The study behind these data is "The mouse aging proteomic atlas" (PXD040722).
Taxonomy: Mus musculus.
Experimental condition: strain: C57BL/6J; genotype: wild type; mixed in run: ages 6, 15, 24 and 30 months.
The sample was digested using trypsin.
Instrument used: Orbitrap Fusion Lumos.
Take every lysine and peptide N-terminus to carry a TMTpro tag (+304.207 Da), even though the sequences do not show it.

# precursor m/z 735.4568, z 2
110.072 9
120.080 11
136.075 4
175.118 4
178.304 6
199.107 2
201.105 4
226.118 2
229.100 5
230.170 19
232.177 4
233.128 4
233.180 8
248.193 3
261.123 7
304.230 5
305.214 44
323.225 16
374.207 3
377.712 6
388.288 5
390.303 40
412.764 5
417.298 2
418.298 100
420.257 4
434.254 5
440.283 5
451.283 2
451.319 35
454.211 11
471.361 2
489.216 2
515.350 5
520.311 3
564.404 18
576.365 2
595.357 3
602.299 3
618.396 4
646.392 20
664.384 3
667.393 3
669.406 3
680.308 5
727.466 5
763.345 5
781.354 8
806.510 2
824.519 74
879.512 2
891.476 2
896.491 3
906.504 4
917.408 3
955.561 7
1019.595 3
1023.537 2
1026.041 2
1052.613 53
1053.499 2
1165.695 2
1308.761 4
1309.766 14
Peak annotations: [(451.319, "y1 +K"), (564.404, "y2 +L"), (727.466, "y3 +Y"), (824.519, "y4 +P"), (412.764, "y4²⁺"), (955.561, "y5 +M"), (1052.613, "y6 +P"), (418.298, "b1 +L"), (515.350, "b2 +P"), (646.392, "b3 +M"), (906.504, "b5 +PY"), (1019.595, "b6 +L"), (806.510, "y4-H2O"), (390.303, "a1"), (618.396, "a3"), (201.105, "int PM-CO"), (229.100, "int PM"), (233.128, "int PY-CO"), (261.123, "int PY"), (374.207, "int PYL"), (489.216, "int PMPY"), (602.299, "int PMPYL"), (136.075, "imm. Y"), (305.214, "whole tag")]
Best match: LPMPYLK
Est. probability: 0.99
Formula: C58[13C]14H118N10[15N]4O15S
Precursor error: +1.2 ppm
Matched intensity: 69%
Cleavages seen: 6 of 6
Neutral mass: 1468.899 Da